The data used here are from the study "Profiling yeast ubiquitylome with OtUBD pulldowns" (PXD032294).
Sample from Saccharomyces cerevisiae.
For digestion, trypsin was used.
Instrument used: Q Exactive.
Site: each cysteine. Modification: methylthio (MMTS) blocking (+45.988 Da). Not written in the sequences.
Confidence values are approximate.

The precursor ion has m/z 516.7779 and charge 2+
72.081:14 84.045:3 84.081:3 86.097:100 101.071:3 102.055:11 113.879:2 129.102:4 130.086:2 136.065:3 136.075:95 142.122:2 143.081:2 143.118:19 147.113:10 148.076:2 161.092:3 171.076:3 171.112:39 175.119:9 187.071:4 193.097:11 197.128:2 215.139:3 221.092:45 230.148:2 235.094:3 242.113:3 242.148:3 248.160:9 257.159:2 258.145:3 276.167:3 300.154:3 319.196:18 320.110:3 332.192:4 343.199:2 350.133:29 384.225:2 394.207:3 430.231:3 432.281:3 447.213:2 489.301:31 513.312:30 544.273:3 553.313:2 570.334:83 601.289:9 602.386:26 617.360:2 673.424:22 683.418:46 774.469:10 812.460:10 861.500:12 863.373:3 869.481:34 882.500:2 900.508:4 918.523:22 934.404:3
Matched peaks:
* 175.12 = y1 +R
* 513.31 = y4 +PQI
* 257.16 = y4^2
* 570.33 = y5 +G
* 683.42 = y6 +L
* 812.46 = y7 +E
* 869.48 = y8 +G
* 221.09 = b2 +YG
* 350.13 = b3 +E
* 553.31 = y5-17
* 193.10 = a2
* 143.12 = internal LG-28
* 171.11 = internal LG
* 187.07 = internal GE
* 242.15 = internal QI
* 300.15 = internal GEL
* 84.05 = immonium E-18
* 86.10 = immonium L/I
* 101.07 = immonium Q
* 102.06 = immonium E
* 136.08 = immonium Y
Interpretation: YGELGPQIR
Confidence: near certain, 99%
Mods: none
Theoretical neutral mass: 1031.5400 Da
Error: +1.2 ppm
Cleavages seen: 6 of 8
Source protein: Protein LDB19 (LDB19, Q12502)
Location: 371-379
Protein's organism: Saccharomyces cerevisiae